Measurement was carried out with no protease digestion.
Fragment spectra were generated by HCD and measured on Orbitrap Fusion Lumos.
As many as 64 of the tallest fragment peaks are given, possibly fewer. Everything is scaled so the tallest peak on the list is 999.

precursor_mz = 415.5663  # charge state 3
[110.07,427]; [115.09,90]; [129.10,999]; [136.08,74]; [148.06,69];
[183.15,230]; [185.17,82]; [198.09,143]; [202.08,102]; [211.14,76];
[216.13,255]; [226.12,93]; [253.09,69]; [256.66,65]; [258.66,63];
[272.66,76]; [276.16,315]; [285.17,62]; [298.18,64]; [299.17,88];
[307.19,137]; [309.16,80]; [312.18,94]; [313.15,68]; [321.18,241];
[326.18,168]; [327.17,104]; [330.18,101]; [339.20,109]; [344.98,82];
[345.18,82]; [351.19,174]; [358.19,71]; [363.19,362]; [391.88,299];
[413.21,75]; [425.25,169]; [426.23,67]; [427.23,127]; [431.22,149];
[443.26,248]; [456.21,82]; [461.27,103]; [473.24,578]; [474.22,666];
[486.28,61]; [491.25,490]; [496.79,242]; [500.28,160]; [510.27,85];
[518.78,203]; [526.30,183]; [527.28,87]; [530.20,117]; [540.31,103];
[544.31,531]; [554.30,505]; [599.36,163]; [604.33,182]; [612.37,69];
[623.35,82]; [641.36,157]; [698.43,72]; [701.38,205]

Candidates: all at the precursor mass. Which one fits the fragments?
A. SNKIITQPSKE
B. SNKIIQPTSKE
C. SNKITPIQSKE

C fits best. In terms of matched b and y ions, the counts are 7 for A, 7 for B and 14 for C.

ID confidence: very strong, 99%
Fragment assignments: y1 at 148.06 | internal PI-CO at 183.15 | b2 at 202.08 | internal PI at 211.14 | internal SK at 216.13 | b5++ at 272.66 | y2 at 276.16 | b6-H2O++ at 312.18 | b3-NH3 at 313.15 | b6++ at 321.18 | b3 at 330.18 | internal PIQ at 339.20 | y3-H2O at 345.18 | y6++ at 351.19 | y3 at 363.19 | b4-H2O at 425.25 | b4-NH3 at 426.23 | b4 at 443.26 | y4-H2O at 473.24 | y4-NH3 at 474.22 | y4 at 491.25 | b5-H2O at 526.30 | b5-NH3 at 527.28 | b10-H2O++ at 540.31 | b5 at 544.31 | y5 at 604.33 | b6-H2O at 623.35 | b6 at 641.36 | y6 at 701.38